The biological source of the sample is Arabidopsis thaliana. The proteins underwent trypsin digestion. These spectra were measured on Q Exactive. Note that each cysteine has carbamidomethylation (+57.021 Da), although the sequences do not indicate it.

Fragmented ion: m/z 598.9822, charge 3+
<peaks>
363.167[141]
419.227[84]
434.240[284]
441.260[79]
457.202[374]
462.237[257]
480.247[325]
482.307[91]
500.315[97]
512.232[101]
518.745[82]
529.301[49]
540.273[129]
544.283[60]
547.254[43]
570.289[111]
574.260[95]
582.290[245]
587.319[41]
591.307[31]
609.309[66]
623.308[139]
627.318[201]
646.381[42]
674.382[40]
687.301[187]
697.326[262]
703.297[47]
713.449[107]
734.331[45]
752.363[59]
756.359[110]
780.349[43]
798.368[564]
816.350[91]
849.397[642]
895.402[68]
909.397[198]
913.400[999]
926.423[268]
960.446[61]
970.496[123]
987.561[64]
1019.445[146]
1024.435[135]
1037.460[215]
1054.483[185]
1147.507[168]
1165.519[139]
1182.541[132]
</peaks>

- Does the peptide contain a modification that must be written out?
  No, none to report.

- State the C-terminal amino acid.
  The residue is lysine (K).

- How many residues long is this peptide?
  A total of 16 residues.

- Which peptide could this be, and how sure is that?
  VVTSLLQQQTDYNGTK
Match probability: 99%

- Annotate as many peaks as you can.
  419.23 -> y4, 582.29 -> y5, 697.33 -> y6, 798.37 -> y7, 926.42 -> y8, 1054.48 -> y9, 1182.54 -> y10, 500.32 -> b5, 780.35 -> y7-H2O, 909.40 -> y8-NH3, 1037.46 -> y9-NH3, 518.75 -> y9-H2O^2, 1165.52 -> y10-NH3

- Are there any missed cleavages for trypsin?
  No.

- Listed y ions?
  y4, y5, y6, y7, y8, y9 and y10.

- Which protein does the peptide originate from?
  Uncharacterized protein At3g06530 (At3g06530, Q9C8Z4), residues 1615 to 1630 (shared; other genes: 4).